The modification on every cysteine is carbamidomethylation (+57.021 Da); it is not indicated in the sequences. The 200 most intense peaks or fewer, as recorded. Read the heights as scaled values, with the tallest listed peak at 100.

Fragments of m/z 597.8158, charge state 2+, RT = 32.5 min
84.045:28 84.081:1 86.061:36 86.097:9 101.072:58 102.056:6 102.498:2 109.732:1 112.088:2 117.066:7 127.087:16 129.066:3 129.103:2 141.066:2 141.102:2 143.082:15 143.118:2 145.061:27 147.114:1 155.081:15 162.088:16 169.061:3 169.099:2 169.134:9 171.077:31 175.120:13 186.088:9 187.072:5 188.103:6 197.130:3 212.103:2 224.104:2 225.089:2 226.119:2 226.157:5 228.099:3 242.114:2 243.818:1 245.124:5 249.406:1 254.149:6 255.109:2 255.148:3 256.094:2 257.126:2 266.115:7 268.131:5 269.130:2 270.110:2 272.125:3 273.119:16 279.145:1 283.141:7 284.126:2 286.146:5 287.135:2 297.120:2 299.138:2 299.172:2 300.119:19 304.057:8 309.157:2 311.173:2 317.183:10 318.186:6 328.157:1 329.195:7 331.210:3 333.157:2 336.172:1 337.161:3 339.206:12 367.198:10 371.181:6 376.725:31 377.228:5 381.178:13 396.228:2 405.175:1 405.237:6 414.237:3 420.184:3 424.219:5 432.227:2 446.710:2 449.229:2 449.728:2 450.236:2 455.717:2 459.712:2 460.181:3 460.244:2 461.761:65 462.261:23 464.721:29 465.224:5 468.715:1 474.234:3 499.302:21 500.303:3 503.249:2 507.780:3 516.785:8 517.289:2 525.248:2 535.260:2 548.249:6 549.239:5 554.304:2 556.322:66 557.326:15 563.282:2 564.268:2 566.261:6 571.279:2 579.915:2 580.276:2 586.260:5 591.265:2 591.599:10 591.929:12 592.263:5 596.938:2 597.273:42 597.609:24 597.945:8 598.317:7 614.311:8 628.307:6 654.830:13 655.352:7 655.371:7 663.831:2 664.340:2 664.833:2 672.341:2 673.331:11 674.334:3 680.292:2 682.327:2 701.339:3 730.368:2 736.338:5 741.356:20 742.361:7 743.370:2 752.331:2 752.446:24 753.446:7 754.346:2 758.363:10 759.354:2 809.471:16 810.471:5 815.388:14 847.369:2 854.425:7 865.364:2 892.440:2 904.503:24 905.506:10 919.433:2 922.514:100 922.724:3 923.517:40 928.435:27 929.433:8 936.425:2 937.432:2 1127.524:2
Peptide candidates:
1. SGQP[+15.9949]GPVGPAGVR 90%
Elemental formula: C50H83N17O17 | Monoisotopic mass: 1193.6153 Da | Mass error: +1.5 ppm | Share of listed intensity explained: 44% | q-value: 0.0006 | Protein: Collagen alpha-2(I) chain (Col1a2, Q01149) | Position in protein: 1074-1086 | Species: Mus musculus | Precursor neutral mass: 1193.617 Da
Fragment ions:
84.045,imm(Q-NH3)
101.072,imm(Q)
112.088,imm(R-NH3)
117.066,a2
145.061,b2
175.120,y1
226.119,internal GPA
245.124,a3
254.149,internal GPV
255.109,b3-H2O
256.094,b3-NH3
268.131,internal P[+15.9949]GP
273.119,b3
283.141,internal GPAG
299.138,internal GQP[+15.9949]
311.173,internal GPVG
331.210,y3
367.198,internal P[+15.9949]GPV
376.725,y8++
377.228,y8++ isotope
405.237,y9++
424.219,internal P[+15.9949]GPVG
461.761,y10++
462.261,y10++ isotope
499.302,y5
500.303,y5 isotope
554.304,y12++
556.322,y6
557.326,y6 isotope
752.446,y8
753.446,y8 isotope
809.471,y9
810.471,y9 isotope
922.514,y10
923.517,y10 isotope

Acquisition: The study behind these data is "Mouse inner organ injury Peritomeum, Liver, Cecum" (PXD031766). The sample analysed here came from Mus musculus. The sample: strain: C57BL/6J; genotype: wild type; material: peritoneum; site: original labeled patch; treatment: surface matrix labeling with NHS-biotin and distant injury; time: 24 hours post injury; extract: streptavidin pulldown of biotin-labeled matrix. Proteins were cut into peptides with trypsin. Spectra from Q Exactive HF, fragmentation method HCD.